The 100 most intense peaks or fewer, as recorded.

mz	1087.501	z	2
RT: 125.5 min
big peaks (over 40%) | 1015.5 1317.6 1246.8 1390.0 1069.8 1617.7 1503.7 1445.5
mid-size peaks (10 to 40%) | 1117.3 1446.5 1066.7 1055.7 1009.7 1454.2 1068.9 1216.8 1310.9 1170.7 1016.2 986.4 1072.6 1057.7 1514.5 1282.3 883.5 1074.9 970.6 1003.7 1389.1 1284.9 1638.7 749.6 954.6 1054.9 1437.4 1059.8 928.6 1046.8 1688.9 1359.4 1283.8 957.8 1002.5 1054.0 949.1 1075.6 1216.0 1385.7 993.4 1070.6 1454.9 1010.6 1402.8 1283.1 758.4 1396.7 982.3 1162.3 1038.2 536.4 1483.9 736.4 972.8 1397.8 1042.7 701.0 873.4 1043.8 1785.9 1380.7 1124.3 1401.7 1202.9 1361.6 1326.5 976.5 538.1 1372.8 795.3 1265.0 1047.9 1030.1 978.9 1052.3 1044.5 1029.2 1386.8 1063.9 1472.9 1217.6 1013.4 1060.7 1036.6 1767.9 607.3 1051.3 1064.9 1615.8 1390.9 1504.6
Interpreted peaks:
y4	536.4
y5 +A	607.3
y6 +E	736.4
y7 +F	883.5
y8 +S	970.6
y9 +M[Oxidation]	1117.3
y10 +E	1246.8
y11 +A	1317.6
y13 +GE	1503.7
y14 +N	1617.7
y15 +A	1688.9
y18++ +SDL	1002.5
b10	928.6
b11 +E	1057.7
b16	1638.7
b17 +F	1785.9
y13 isotope	1504.6
Candidates:
* AVSDLANGEAEM[Oxidation]SFEAFLEK (99%)
Modifications: oxidation on M12
Chemical formula: C94H144N22O35S
Calculated mass: 2172.9885 Da
Explained intensity: 23%
Cleavages seen: 13 of 19
Protein match: 5'-methylthioadenosine/S-adenosylhomocysteine nucleosidase (mtnN, A6QHE1)
Protein positions: 193-212
Precursor neutral mass: 2172.987 Da

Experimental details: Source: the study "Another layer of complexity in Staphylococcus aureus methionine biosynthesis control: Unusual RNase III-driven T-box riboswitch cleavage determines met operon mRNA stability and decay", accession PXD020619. Source organism: Staphylococcus aureus subsp. aureus str. Newman. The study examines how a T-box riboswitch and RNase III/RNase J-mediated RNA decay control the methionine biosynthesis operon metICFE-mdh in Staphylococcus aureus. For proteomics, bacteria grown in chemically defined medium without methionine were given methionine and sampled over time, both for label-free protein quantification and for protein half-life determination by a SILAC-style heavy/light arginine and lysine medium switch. Conditions of this sample: strain: Newman; material: cells; medium: chemically defined medium without methionine; treatment: methionine addition after methionine deprivation; dose: 10 mM methionine; time: 60 min after methionine addition; method: Orbitrap Elite, label-free. Proteolysis: trypsin. The data were collected using CID fragmentation. The fragment scans are low resolution (about ±0.5 m/z).